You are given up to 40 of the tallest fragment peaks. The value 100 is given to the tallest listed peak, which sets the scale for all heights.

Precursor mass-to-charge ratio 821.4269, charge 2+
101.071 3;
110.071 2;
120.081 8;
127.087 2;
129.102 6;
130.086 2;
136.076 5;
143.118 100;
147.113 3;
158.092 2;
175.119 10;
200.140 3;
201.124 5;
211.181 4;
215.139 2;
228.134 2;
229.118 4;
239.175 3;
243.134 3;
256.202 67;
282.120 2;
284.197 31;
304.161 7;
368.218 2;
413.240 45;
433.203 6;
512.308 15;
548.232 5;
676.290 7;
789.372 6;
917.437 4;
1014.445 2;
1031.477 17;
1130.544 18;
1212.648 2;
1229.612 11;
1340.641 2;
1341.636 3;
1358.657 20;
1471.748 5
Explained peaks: 175.119 = y1 +R, 304.161 = y2 +E, 433.203 = y3 +E, 548.232 = y4 +D, 676.290 = y5 +Q, 789.372 = y6 +I, 917.437 = y7 +Q, 1031.477 = y8 +N, 1130.544 = y9 +V, 1229.612 = y10 +V, 1358.657 = y11 +E, 1471.748 = y12 +L, 284.197 = b2 +[+57.0215]-IL, 413.240 = b3 +E, 512.308 = b4 +V, 158.092 = y1-17, 1014.445 = y8-17, 1340.641 = y11-18, 1341.636 = y11-17, 143.118 = a1, 256.202 = a2, 201.124 = EV-28 internal, 215.139 = LE-28 internal, 229.118 = EV internal, 243.134 = LE internal, 101.071 = imm Q
Best match: [+57.0215]-ILEVVNQIQDEER, strong, 85%
PTMs: carbamidomethylation on the N-terminus; Calculated mass: 1640.8370 Da; Mass error: +1.4 ppm; Share of listed intensity explained: 89%; Cleavages seen: 12 of 12; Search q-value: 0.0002; Protein: Endonuclease domain-containing 1 protein (ENDOD1, O94919); Position in protein: 282-294; Species: Homo sapiens

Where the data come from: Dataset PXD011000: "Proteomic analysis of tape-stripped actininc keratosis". The analysed material came from Homo sapiens. Experimental condition: material: skin stratum corneum (tape strip); clinical group: actinic keratosis lesion. The protease used was trypsin. MS instrument: Q Exactive | fragmentation: HCD.